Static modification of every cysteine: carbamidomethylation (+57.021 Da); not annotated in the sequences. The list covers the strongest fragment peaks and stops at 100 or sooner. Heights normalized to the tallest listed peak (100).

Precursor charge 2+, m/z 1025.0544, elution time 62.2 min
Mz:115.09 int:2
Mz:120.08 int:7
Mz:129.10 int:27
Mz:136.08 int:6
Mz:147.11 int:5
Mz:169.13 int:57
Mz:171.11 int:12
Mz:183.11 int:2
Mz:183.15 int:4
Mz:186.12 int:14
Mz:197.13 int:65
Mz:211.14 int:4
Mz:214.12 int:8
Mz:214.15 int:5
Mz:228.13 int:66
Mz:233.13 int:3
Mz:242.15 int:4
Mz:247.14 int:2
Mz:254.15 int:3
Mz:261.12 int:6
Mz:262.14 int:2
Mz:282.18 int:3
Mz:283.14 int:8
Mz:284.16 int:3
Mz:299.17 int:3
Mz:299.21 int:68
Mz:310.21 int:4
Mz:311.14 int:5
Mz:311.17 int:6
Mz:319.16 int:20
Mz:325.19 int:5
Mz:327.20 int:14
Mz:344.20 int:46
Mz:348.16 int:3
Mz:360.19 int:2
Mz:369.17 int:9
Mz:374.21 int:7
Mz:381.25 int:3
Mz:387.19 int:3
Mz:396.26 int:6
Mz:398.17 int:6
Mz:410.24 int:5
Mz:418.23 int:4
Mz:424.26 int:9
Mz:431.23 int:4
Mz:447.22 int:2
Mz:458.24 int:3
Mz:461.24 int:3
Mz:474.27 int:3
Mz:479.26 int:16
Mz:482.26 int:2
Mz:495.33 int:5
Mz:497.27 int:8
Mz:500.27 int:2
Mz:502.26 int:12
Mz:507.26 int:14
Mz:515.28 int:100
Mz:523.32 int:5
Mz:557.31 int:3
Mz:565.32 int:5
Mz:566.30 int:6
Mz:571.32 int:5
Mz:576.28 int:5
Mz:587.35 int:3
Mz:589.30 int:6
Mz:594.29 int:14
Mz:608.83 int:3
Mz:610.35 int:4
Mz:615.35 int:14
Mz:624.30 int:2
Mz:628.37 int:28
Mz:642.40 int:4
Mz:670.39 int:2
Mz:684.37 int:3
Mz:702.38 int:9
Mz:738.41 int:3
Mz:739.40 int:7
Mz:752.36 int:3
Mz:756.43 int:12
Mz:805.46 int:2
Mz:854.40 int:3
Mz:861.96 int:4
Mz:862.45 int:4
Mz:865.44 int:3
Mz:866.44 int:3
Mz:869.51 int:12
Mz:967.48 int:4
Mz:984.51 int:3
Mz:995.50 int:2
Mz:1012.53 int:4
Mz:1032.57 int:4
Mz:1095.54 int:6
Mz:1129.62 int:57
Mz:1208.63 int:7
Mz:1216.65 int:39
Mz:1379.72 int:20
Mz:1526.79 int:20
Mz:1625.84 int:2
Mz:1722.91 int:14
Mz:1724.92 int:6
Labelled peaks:
* 147.11 = y_1 +K
* 262.14 = y_2 +D
* 319.16 = y_3 +G
* 418.23 = y_4 +V
* 515.28 = y_5 +P
* 628.37 = y_6 +L
* 756.43 = y_7 +Q
* 869.51 = y_8 +L
* 1032.57 = y_9 +Y
* 1129.62 = y_10 +P
* 565.32 = y_10^2
* 1216.65 = y_11 +S
* 608.83 = y_11^2
* 1379.72 = y_12 +Y
* 1526.79 = y_13 +F
* 1625.84 = y_14 +V
* 1722.91 = y_15 +P
* 861.96 = y_15^2
* 171.11 = b_2 +IG
* 228.13 = b_3 +G
* 327.20 = b_4 +V
* 424.26 = b_5 +P
* 523.32 = b_6 +V
* 670.39 = b_7 +F
* 129.10 = y_1-18
* 497.27 = y_5-18
* 610.35 = y_6-18
* 738.41 = y_7-18
* 739.40 = y_7-17
* 299.21 = a_4
* 396.26 = a_5
* 495.33 = a_6
* 169.13 = internal VP-28
* 183.15 = internal LP-28
* 197.13 = internal VP
* 211.14 = internal LP
* 214.12 = internal GGV
* 214.15 = internal LQ-28
* 233.13 = internal PY-28
* 242.15 = internal LQ
* 247.14 = internal VF
* 254.15 = internal GVP
* 261.12 = internal PY
* 283.14 = internal FY-28
* 310.21 = internal LPV
* 311.14 = internal FY
* 311.17 = internal GGVP
* 344.20 = internal PVF
* 348.16 = internal YSP
* 369.17 = internal PVGD
* 374.21 = internal PYL
* 398.17 = internal FYS
* 461.24 = internal SPYL
* 502.26 = internal PYLQ
* 507.26 = internal PVFY
* 594.29 = internal PVFYS
* 615.35 = internal PYLQL
* 120.08 = imm. F
* 136.08 = imm. Y
* 862.45 = y_15^2 isotope
Proposed sequence: IGGVPVFYSPYLQLPVGDK (prob. 99%)
Formula: C99H149N21O26; Calculated mass: 2048.0983 Da; Share of listed intensity explained: 84%; Backbone bonds with an ion: 17 of 18

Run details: Enzyme used for proteolysis: trypsin. Mass spectrometer: Q Exactive. Fragmentation method: HCD.